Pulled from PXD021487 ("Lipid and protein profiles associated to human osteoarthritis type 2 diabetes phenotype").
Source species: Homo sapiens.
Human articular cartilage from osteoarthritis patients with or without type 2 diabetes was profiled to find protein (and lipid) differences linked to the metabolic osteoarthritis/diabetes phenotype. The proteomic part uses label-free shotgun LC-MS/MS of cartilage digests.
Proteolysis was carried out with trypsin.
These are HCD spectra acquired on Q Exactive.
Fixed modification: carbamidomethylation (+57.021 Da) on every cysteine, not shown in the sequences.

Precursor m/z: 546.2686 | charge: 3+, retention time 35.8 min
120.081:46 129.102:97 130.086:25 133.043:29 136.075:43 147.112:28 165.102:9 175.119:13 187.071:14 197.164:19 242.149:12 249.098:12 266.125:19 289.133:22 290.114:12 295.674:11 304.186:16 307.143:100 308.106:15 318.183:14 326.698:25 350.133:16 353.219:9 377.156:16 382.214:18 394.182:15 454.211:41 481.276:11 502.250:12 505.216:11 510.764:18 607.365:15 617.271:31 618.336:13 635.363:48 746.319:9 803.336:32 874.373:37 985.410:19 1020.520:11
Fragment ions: y_1 = 147.112; y_2 = 307.143; y_3 = 454.211; y_4 = 617.271; y_5 = 746.319; y_6 = 803.336; y_7 = 874.373; b_5 = 635.363; b_5^2 = 318.183; b_6^2 = 382.214; b_9 = 1020.520; b_9^2 = 510.764; y_1-H2O = 129.102; y_1-NH3 = 130.086; y_2-H2O = 289.133; y_2-NH3 = 290.114; y_8-NH3 = 985.410; b_3-NH3 = 353.219; b_4-NH3 = 481.276; b_5-NH3 = 618.336; b_9-NH3^2 = 502.250; a_5 = 607.365; internal-GE = 187.071; internal-LQ = 242.149; internal-QH = 266.125; internal-FC = 308.106; internal-GEY = 350.133; internal-QQH = 394.182; Imm-F = 120.081; Imm-C(cam) = 133.043; Imm-Y = 136.075
Peptide call: KLQQHQAGEYFCK (prob. 0.99)
Mods: only the fixed ones; Molecular formula: C72H109N21O21S; Calculated mass: 1635.7828 Da; Mass error: +0.7 ppm; Matched intensity: 86%; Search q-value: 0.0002; Protein: Cartilage intermediate layer protein 1 (CILP, O75339); Organism: Homo sapiens; Precursor neutral mass: 1635.784 Da; Stretches of unproven order: K1-H5